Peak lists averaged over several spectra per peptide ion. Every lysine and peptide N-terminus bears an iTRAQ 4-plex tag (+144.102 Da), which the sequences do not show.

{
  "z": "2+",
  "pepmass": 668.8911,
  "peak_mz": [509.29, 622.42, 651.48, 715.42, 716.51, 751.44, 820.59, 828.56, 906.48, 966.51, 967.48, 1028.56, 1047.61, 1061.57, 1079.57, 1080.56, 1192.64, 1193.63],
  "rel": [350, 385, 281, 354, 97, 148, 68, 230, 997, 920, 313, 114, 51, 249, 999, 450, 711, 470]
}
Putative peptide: ILGTGELSMK, 99%
Bond coverage: 5 of 9 | Source protein: Large ribosomal subunit protein uL15c (RPL15, P25873) | Residues: 201-210
Annotated peaks:
509.29,y3+
622.42,y4+
715.42,b6+
716.51,b6+ isotope
751.44,y5+
828.56,b7+
966.51,y8+
967.48,y8+ isotope
1028.56,b9-H2O+
1061.57,y9-H2O+
1079.57,y9+
1080.56,y9+ isotope

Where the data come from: Material from Arabidopsis thaliana was analysed. Fragmentation: CID. Fragment masses are of low resolution, good to about 0.5 m/z.